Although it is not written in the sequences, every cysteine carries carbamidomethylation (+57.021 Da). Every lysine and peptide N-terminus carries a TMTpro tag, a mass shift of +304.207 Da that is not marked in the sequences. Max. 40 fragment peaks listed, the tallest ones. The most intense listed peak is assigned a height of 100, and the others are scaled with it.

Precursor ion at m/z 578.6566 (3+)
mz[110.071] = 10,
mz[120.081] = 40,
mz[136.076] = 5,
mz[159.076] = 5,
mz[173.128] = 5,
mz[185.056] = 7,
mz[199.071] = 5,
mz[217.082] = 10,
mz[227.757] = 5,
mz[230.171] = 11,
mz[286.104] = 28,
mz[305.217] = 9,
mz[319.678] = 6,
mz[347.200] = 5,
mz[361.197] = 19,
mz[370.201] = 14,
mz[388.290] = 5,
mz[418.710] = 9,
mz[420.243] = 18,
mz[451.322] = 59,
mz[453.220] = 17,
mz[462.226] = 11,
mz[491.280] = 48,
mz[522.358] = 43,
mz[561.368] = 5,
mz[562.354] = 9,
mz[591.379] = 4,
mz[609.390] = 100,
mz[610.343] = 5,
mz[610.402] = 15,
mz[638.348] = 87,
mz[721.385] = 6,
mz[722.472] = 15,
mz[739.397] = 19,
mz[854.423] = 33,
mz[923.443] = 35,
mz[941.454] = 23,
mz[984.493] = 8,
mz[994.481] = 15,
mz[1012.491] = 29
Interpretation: DAFTDSAISAK [99%]
Mods: only the fixed ones
Formula: C64[13C]14H126N14[15N]4O25
From protein: Ataxin-2 (ATXN2, Q99700)
Taxon: Homo sapiens
Order not shown by the fragments: none
Peak assignments: 120.08 = imm F; 159.08 = internal SA; 199.07 = internal TD-H2O; 217.08 = internal TD; 305.22 = cleaved tag; 420.24 = b1+; 451.32 = y1+; 491.28 = b2+; 522.36 = y2+; 591.38 = y3-H2O+; 609.39 = y3+; 638.35 = b3+; 721.39 = b4-H2O+; 722.47 = y4+; 739.40 = b4+; 854.42 = b5+; 923.44 = b6-H2O+; 941.45 = b6+; 984.49 = a7+; 994.48 = b7-H2O+; 1012.49 = b7+

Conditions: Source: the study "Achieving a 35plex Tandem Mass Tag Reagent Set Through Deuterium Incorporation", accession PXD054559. The analysed material came from Homo sapiens. The study extends TMTpro isobaric tagging to a 35-plex set by adding deuterium-containing reporter variants, normalising non-deuterated and deuterated channels as separate sub-plexes joined by a bridge channel. The approach was applied to compare protein expression between human cell lines and to a cysteine chemoproteomics experiment for compounds binding Pin1 cysteine-113. Experimental condition: material: cells. Proteins were digested with trypsin. The experiment used HCD for fragmentation.